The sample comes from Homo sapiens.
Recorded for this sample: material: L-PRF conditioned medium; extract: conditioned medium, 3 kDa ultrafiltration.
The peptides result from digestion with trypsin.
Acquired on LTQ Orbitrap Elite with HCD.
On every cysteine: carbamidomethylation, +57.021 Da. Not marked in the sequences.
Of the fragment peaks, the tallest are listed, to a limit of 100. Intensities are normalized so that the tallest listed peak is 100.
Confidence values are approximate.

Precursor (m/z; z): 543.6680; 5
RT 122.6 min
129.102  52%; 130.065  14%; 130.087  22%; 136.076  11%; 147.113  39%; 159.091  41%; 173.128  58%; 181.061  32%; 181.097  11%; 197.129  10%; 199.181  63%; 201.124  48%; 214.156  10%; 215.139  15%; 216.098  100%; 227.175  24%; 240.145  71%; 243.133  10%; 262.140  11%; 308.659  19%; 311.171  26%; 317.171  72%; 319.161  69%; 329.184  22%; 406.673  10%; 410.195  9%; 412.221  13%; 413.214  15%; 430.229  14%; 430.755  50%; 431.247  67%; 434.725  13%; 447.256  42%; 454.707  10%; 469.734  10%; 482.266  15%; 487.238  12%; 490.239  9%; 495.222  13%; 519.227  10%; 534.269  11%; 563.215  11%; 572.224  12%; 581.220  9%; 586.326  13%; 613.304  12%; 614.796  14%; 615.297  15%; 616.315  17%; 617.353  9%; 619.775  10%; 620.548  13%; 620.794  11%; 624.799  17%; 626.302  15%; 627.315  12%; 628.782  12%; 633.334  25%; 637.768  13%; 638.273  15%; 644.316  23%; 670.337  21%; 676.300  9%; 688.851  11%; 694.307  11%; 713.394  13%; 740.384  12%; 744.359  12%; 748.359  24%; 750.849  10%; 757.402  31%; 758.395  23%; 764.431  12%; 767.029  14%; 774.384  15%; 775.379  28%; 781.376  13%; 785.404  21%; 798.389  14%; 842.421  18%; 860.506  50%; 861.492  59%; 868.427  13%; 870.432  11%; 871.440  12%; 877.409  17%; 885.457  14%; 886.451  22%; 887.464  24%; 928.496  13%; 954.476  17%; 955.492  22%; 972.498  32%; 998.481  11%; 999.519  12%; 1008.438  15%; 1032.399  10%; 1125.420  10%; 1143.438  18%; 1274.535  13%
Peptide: ISQLTRMGPTELLIEMEDWKGDK with an aluminium ion in place of three protons (+23.958 Da); the site is not settled
Est. probability: 0.90
Taxon: Homo sapiens; Observed mass: 2713.304 Da
Fragment assignments: y(5)(2+) (317.171); y(3) (319.161); a(2) (173.128); y(1)-H2O (129.102); b(2) (201.124); y(4) (447.256); immonium W (159.091); y(1) (147.113); b(3)-H2O (311.171); y(5) (633.334); b(8) (887.464); y(6) (748.359); b(3) (329.184); y(1)-NH3 (130.087); y(5)-NH3(2+) (308.659); y(9)-H2O (1143.438); y(7) (877.409); y(5)-NH3 (616.315); y(8) (1008.438); y(10)(2+)+i (638.273); y(4)-NH3 (430.229); y(10) (1274.535); y(10)(2+) (637.768); y(9)-H2O(2+) (572.224); y(11)(2+) (694.307); y(2) (262.140); y(12)(2+) (750.849); y(9)(2+) (581.220)